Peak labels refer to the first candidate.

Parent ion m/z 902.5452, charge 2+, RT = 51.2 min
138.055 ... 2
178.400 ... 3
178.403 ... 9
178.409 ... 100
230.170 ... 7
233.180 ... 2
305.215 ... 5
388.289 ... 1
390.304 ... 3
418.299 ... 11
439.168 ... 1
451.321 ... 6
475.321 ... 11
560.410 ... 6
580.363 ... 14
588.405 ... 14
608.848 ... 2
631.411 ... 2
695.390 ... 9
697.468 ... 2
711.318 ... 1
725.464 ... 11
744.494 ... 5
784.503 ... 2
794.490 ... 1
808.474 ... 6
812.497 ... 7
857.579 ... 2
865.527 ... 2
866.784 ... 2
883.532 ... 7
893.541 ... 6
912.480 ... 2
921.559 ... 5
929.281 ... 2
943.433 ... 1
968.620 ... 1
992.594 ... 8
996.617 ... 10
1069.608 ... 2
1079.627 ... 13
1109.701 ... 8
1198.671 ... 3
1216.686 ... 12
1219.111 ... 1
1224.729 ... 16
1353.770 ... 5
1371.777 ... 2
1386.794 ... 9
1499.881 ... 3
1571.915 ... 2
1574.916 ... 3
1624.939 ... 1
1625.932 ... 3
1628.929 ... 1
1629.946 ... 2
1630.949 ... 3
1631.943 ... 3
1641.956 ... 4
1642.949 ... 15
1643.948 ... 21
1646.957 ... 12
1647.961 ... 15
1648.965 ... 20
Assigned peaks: 451.321 is y1 +K[TMTpro], 580.363 is y2 +E, 695.390 is y3 +D, 808.474 is y4 +L, 921.559 is y5 +L, 992.594 is y6 +A, 1079.627 is y7 +S, 1216.686 is y8 +H, 608.848 is y8++, 1386.794 is y10 +GI, 418.299 is b1 +[TMTpro]-L, 475.321 is b2 +G, 588.405 is b3 +I, 725.464 is b4 +H, 812.497 is b5 +S, 883.532 is b6 +A, 996.617 is b7 +L, 1109.701 is b8 +L, 1224.729 is b9 +D, 1353.770 is b10 +E, 1198.671 is y8-H2O, 794.490 is b5-H2O, 865.527 is b6-H2O, 390.304 is a1, 560.410 is a3, 697.468 is a4, 784.503 is a5, 968.620 is a7, 893.541 is precursor-H2O++, 305.215 is cleaved tag
Match: [TMTpro]-LGIHSALLDEK[TMTpro]
Match probability: 99%
Modified residues: a TMTpro tag on the N-terminus and a TMTpro tag on K11
Chemical formula: C69[13C]14H140N16[15N]4O23
Calculated monoisotopic mass: 1803.0751 Da
Mass error: +0.4 ppm
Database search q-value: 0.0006
Organism: Homo sapiens
Precursor neutral mass: 1803.076 Da
Stretches of unproven order: none

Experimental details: Species of origin: Homo sapiens. The sample: strain: HCT116; material: cell lysate; extract: soluble fraction after 48-58 °C heat gradient; multiplexed treatments: water control, O-acetyl-ADP-ribose, ADP-ribose, nicotinamide, NAD, AMP (1 mM each). Enzyme used for proteolysis: trypsin. Fragmentation was carried out by HCD, with Orbitrap Fusion Lumos as the instrument.